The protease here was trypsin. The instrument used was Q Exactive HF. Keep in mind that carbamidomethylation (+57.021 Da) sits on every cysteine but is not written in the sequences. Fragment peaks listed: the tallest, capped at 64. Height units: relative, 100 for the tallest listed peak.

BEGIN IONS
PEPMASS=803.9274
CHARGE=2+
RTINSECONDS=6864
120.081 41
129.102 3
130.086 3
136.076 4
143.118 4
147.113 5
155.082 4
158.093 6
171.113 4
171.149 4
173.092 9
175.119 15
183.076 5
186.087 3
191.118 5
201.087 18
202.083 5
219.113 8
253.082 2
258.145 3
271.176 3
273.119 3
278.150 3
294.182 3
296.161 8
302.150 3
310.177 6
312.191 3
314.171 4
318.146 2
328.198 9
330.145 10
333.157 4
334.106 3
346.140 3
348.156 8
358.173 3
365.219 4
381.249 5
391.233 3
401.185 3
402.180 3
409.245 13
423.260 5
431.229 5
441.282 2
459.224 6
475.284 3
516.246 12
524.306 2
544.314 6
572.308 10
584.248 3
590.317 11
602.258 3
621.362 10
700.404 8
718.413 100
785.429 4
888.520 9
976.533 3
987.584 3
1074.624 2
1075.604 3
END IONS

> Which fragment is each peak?
y1 147.113; y2 310.177; y3 423.260; y4 524.306; y5 621.362; y6 718.413; y8 888.520; y9 987.584; y10 1074.624; b2 201.087; b3 348.156; y1-H2O 129.102; y1-NH3 130.086; y6-H2O 700.404; b2-H2O 183.076; b3-H2O 330.145; b4-H2O 401.185; b6-H2O 602.258; a2 173.092; int(GI-CO) 143.118; int(AN-CO) 158.093; int(GI) 171.113; int(AN) 186.087; int(AF-CO) 191.118; int(NS) 202.083; int(AF) 219.113; int(ANS) 273.119; int(PPT-H2O) 278.150; int(PTL-H2O) 294.182; int(PPT) 296.161; int(PTL) 312.191; int(FAN) 333.157; int(NSVG) 358.173; int(GIPP) 365.219; int(IPPT) 409.245; int(PPTLY) 572.308; imm. F 120.081; imm. Y 136.076

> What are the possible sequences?
1) EAFANSVGIPPTLYK (confidence 0.99)

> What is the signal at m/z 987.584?
m/z 987.584 is labelled y9, which refers to the last 9 residues (VGIPPTLYK), charge 1+.

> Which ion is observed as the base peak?
Peak at m/z 718.413, assigned y6: the last 6 residues (PPTLYK), charge 1+.

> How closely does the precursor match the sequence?
Against the calculated m/z of 803.9274, the error is 0.0 ppm.